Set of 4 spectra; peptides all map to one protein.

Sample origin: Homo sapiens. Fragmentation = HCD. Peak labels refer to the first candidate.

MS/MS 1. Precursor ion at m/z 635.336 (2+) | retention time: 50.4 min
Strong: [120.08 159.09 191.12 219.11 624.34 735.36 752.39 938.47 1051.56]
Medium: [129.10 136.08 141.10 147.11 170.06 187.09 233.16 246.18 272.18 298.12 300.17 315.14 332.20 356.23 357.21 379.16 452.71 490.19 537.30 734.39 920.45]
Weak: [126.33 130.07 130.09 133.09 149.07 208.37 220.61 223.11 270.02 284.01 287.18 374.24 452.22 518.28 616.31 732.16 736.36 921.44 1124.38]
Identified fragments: 147.11 [y1+ +K]; 246.18 [y2+ +V]; 374.24 [y3+ +Q]; 537.30 [y4+ +Y]; 624.34 [y5+ +S]; 752.39 [y6+ +Q]; 938.47 [y7+ +W]; 1051.56 [y8+ +L]; 219.11 [b2+ +AF]; 332.20 [b3+ +L]; 518.28 [b4+ +W]; 129.10 [y1-H2O+]; 130.09 [y1-NH3+]; 356.23 [y3-H2O+]; 357.21 [y3-NH3+]; 734.39 [y6-H2O+]; 735.36 [y6-NH3+]; 920.45 [y7-H2O+]; 921.44 [y7-NH3+]; 191.12 [a2+]; 272.18 [internal-LW-CO]; 300.17 [internal-LW]; 315.14 [internal-WQ]; 379.16 [internal-QSY]; 120.08 [immonium F]; 136.08 [immonium Y]; 159.09 [immonium W]
Candidate sequences:
1. AFLWQSYQVK 0.99

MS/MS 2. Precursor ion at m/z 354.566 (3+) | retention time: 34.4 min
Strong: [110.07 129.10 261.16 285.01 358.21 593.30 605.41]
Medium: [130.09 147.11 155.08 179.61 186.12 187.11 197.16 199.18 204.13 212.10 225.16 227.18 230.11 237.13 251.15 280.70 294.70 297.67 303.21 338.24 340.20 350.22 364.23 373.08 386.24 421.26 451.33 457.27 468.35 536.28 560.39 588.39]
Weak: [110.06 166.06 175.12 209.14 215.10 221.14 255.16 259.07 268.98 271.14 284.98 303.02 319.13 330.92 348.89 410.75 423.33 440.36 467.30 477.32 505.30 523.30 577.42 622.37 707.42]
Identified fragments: 147.11 [y1+ +K]; 204.13 [y2+ +G]; 261.16 [y3+ +G]; 358.21 [y4+ +P]; 179.61 [y4++]; 457.27 [y5+ +V]; 297.67 [y6++ +H]; 707.42 [y7+ +I]; 410.75 [y8++ +I]; 467.30 [y9++ +I]; 468.35 [b4+]; 605.41 [b5+ +H]; 303.21 [b5++]; 129.10 [y1-H2O+]; 130.09 [y1-NH3+]; 186.12 [y2-H2O+]; 187.11 [y2-NH3+]; 340.20 [y4-H2O+]; 225.16 [b2-NH3+]; 338.24 [b3-NH3+]; 451.33 [b4-NH3+]; 588.39 [b5-NH3+]; 294.70 [b5-NH3++]; 440.36 [a4+]; 577.42 [a5+]; 348.89 [precursor-NH3+++]; 155.08 [internal-PG]; 199.18 [internal-II-CO]; 209.14 [internal-HV-CO]; 212.10 [internal-PGG]; 227.18 [internal-II]; 237.13 [internal-HV]; 251.15 [internal-IH]; 350.22 [internal-IHV]; 364.23 [internal-IIH]; 477.32 [internal-IIIH]; 110.07 [immonium H]
Candidate sequences:
1. KIIIHVPGGK 0.99

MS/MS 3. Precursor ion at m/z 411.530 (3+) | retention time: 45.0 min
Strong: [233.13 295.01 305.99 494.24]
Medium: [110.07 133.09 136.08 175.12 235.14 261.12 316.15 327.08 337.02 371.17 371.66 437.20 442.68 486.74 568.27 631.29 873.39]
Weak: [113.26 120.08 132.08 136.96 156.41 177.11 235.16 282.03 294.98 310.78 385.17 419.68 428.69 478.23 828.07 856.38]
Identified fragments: 175.12 [y1+ +R]; 494.24 [y4+ +GFN(+0.98)]; 631.29 [y5+ +H]; 316.15 [y5++]; 873.39 [y7+ +NQ]; 437.20 [y7++]; 486.74 [y8++ +V]; 568.27 [y9++ +Y]; 261.12 [b2+ +PY]; 371.66 [y6-NH3++]; 428.69 [y7-NH3++]; 478.23 [y8-NH3++]; 233.13 [a2+]; 110.07 [immonium H]; 120.08 [immonium F]; 136.08 [immonium Y]
Candidate sequences:
1. PYVNQHGFN(+0.98)R 0.99

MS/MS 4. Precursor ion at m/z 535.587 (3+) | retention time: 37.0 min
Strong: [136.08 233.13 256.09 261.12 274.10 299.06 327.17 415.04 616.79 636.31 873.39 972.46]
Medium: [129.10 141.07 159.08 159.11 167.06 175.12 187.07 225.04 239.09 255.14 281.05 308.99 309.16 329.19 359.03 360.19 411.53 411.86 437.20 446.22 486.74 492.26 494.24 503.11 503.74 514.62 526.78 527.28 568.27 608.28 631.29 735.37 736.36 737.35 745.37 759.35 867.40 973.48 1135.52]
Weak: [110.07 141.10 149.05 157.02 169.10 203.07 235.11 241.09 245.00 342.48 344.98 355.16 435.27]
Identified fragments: 175.12 [y1+ +R]; 494.24 [y4+ +GFN(+0.98)]; 631.29 [y5+ +H]; 759.35 [y6+ +Q]; 873.39 [y7+ +N]; 437.20 [y7++]; 972.46 [y8+ +V]; 486.74 [y8++]; 1135.52 [y9+ +Y]; 568.27 [y9++]; 616.79 [y10++ +P]; 187.07 [b2+ +AD]; 274.10 [b3+ +S]; 608.28 [y10-NH3++]; 256.09 [b3-H2O+]; 355.16 [b4-H2O+]; 159.08 [a2+]; 203.07 [internal-DS]; 233.13 [internal-PY-CO]; 261.12 [internal-PY]; 360.19 [internal-VPY]; 110.07 [immonium H]; 136.08 [immonium Y]
Candidate sequences:
1. ADSVPYVNQHGFN(+0.98)R 0.99

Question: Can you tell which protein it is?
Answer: Protein mono-ADP-ribosyltransferase PARP15 (PARP15, Q460N3).

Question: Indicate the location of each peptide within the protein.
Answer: KIIIHVPGGK (373-382), AFLWQSYQVK (531-540), ADSVPYVNQHGFNR (563-576), PYVNQHGFNR (567-576).

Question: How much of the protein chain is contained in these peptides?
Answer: The peptides include 34 of the 678 residues of the protein (5%).